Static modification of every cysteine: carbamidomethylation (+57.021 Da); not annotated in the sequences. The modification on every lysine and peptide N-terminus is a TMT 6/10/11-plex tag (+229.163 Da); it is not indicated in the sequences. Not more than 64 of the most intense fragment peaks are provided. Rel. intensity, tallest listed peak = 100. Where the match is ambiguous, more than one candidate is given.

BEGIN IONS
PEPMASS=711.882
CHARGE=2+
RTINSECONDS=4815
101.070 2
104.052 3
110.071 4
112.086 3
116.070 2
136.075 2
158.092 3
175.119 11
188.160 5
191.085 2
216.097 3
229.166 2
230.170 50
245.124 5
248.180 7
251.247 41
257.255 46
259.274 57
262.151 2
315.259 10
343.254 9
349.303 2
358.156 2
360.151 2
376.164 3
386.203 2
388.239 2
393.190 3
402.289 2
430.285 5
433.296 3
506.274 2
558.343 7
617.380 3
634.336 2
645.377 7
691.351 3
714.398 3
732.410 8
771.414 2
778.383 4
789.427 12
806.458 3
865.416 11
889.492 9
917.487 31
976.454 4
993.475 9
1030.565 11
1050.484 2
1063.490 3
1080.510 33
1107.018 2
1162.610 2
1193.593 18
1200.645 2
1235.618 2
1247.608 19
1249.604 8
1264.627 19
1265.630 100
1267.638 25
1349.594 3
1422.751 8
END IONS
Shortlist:
1. LSQSSGQLMSR (prob. 99%)
Modifications: only the fixed ones | Formula: C55[13C]4H104N17[15N]O20S | Matched intensity: 43% | Organism: Mytilus galloprovincialis | Observed mass: 1421.749 Da | Order not shown by the fragments: none
Assigned peaks: immonium Q = 101.070, immonium M = 104.052, immonium R-NH3 = 112.086, y1-NH3 = 158.092, y1 = 175.119, cleaved tag = 230.170, y2-NH3 = 245.124, y2 = 262.151, a1 = 315.259, b1 = 343.254, QSSG internal = 360.151, y3-NH3 = 376.164, SGQL internal = 386.203, y3 = 393.190, a2 = 402.289, b2 = 430.285, y4 = 506.274, b3 = 558.343, a4 = 617.380, y5 = 634.336, b4 = 645.377, y6 = 691.351, b5-H2O = 714.398, b5 = 732.410, b6-H2O = 771.414, y7 = 778.383, b6 = 789.427, y8 = 865.416, a7 = 889.492, b7 = 917.487, y9-NH3 = 976.454, y9 = 993.475, b8 = 1030.565, y10-NH3 = 1063.490, y10 = 1080.510, precursor = 1422.751

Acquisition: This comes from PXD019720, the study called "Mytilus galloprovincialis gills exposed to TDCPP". The specimen is from Mytilus galloprovincialis. Experimental condition: run type: fraction series; material: gills; mixed conditions: control, solvent control (acetone) and TDCPP 10 µg/L at 7 and 28 days; extract: high pH reversed-phase peptide fraction; fraction: fraction 6. The protease used was trypsin. The experiment used LTQ Orbitrap Elite as its mass spectrometer.